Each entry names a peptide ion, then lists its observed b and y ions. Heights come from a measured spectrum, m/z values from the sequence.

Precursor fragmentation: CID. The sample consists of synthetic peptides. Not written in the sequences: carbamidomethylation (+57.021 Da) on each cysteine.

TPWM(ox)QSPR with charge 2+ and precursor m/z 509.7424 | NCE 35
[410.69 999] y6^2
[459.22 739] y7^2
[487.26 420] y4
[820.38 330] y6
[634.30 270] y5
[272.17 190] y2
[359.20 150] y3
[385.19 80] b3
[532.22 80] b4
[199.11 70] b2
[747.31 70] b6
[660.28 60] b5
[175.12 30] y1
[844.37 20] b7
[917.43 10] y7

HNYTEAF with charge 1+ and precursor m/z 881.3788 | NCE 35
[716.30 999] b6
[645.26 569] b5
[415.17 160] b3
[516.22 100] b4
[252.11 70] b2
[630.28 50] y5
[744.32 30] y6
[467.21 20] y4

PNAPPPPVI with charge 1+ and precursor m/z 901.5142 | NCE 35
[619.38 999] y6
[522.33 230] y5
[425.28 200] y4
[770.42 130] b8
[690.42 100] y7
[328.22 20] y3
[477.25 10] b5
[574.30 10] b6

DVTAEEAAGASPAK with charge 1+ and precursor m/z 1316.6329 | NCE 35
[672.37 999] y8
[530.29 879] y6
[601.33 849] y7
[844.37 629] b9
[1002.44 619] b11
[716.31 599] b7
[915.41 559] b10
[787.35 470] b8
[801.41 470] y9
[1201.61 420] y13
[402.23 320] y4
[473.27 250] y5
[516.23 190] b5
[1001.49 180] y11
[1102.54 150] y12
[645.27 140] b6
[930.45 130] y10
[1170.53 120] b13
[387.19 50] b4

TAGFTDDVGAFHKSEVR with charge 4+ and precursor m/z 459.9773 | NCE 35
[555.61 999] y15^3
[515.78 500] y9^2
[708.28 120] b7
[730.86 100] y13^2
[377.18 80] b4
[579.28 80] y16^3
[622.82 70] y11^2
[173.09 60] b2
[451.75 60] y7^2
[565.31 60] y10^2
[487.26 50] y8^2
[536.60 50] y14^3
[344.19 40] y9^3
[415.55 40] y11^3
[680.34 40] y12^2
[453.89 30] y12^3
[378.21 20] y6^2
[230.11 10] b3
[274.19 10] y2
[593.26 10] b6

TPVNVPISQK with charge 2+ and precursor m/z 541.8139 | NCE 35
[572.34 999] y5
[491.29 649] y9^2
[785.45 519] y7
[511.29 370] b5
[884.52 270] y8
[671.41 260] y6
[298.18 150] b3
[362.20 150] y3
[412.22 120] b4
[442.76 90] y8^2
[199.11 80] b2
[721.42 70] b7
[936.51 40] b9
[393.23 30] y7^2
[475.29 30] y4
[275.17 20] y2
[808.46 20] b8
[981.57 20] y9
[608.34 10] b6

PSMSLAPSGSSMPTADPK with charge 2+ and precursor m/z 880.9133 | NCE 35
[1174.54 999] y12
[587.29 250] b6
[1245.58 250] y13
[1517.66 240] b16
[628.33 130] y6
[1133.50 70] b12
[516.25 50] b5
[403.16 40] b4
[759.37 40] y7
[846.40 40] y8
[990.46 40] y10
[1002.46 40] b11
[359.19 30] y3
[771.37 30] b8
[828.39 30] b9
[933.43 30] y9
[1077.49 30] y11
[1358.66 30] y14
[1402.63 30] b15
[316.13 20] b3
[623.29 20] y13^2
[832.39 20] y17^2
[915.42 20] b10
[1445.69 20] y15
[684.34 10] b7
[723.35 10] y15^2
[788.87 10] y16^2

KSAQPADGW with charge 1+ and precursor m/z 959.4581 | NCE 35
[698.35 999] b7
[545.24 629] y5
[755.37 100] b8
[583.32 80] b6
[415.23 70] b4
[673.29 50] y6
[831.36 40] y8
[377.15 20] y3
[448.18 20] y4
[744.33 20] y7

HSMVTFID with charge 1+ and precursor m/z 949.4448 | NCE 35
[816.41 999] b7
[703.32 370] b6
[455.21 130] b4
[556.25 80] b5
[725.35 30] y6
[356.14 20] b3